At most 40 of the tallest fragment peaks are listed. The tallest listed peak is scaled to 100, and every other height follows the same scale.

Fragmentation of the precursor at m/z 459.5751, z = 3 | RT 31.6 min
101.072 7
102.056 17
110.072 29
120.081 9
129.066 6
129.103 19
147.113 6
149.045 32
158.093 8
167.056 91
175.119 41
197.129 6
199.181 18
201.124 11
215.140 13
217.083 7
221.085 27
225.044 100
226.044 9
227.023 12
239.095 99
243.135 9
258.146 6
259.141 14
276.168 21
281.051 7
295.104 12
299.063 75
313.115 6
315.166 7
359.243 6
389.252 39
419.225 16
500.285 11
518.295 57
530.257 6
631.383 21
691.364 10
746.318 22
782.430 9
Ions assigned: {"175.119": "y1", "276.168": "y2", "389.252": "y3", "518.295": "y4", "631.383": "y5", "315.166": "b3", "530.257": "b5", "158.093": "y1-NH3", "259.141": "y2-NH3", "500.285": "y4-H2O", "101.072": "Imm-Q", "102.056": "Imm-E"}
Call: KGESQTDIEITR (near certain, 99%)
Formula: C56H97N17O23 | Precursor mass error: +6.6 ppm | Explained intensity: 27% | Backbone bonds with an ion: 7 of 11 | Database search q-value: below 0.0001 | Protein match: T-complex protein 1 subunit gamma (CCT3, P49368) | Organism: Homo sapiens | Observed mass: 1375.703 Da | Stretches of unproven order: K1-E3, S4-Q5, T6-D7

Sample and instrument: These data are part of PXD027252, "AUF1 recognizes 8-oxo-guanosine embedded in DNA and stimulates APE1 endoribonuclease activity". Source species: Homo sapiens. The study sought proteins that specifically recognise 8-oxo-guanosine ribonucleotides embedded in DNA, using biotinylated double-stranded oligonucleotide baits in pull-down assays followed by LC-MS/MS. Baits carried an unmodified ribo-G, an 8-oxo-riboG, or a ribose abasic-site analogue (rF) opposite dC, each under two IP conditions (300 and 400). Digestion was done with trypsin. Run on Q Exactive, fragmented with HCD.